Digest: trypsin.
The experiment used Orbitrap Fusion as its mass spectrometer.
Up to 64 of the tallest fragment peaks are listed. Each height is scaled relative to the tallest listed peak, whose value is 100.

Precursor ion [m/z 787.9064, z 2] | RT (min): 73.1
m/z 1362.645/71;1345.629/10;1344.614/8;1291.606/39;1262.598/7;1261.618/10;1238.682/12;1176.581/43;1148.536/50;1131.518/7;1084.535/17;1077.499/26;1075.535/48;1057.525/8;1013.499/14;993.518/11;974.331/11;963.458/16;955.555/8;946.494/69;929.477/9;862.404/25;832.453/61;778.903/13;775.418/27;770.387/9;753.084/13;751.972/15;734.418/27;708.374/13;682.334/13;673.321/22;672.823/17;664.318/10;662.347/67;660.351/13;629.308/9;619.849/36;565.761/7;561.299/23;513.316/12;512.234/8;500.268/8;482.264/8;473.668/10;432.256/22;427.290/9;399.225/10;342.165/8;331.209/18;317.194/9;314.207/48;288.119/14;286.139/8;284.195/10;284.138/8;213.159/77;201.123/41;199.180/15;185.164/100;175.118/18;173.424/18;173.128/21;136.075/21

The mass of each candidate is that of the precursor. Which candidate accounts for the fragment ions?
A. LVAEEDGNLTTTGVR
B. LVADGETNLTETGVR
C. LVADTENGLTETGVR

C, that is, LVADTENGLTETGVR.

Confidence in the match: 0.99
Identified fragments:
185.164,a2
213.159,b2
1362.645,y13
946.494,y9
662.347,y6
832.453,y8
1075.535,y10
1176.581,y11
1291.606,y12
775.418,y7
561.299,y5
432.256,y4
673.321,y13-NH3++
175.118,y1
331.209,y3
672.823,y13-H2O++
288.119,ADT internal
778.903,p-H2O++
1345.629,y13-NH3
399.225,b4
284.195,b3
629.308,b6
929.477,y9-NH3
1057.525,y10-H2O
500.268,b5
482.264,b5-H2O
286.139,VAD internal
1344.614,y13-H2O
Probably mixed in: TVLIANTSDM[Oxidation]PVAAR, 2+, precursor 787.91. Ions: b2 201.123, b3 314.207, y3 317.194, b4 427.290, y5 513.316, y6 660.351, y8 862.404, y9 963.458, y10 1077.499, y11 1148.536, y12 1261.618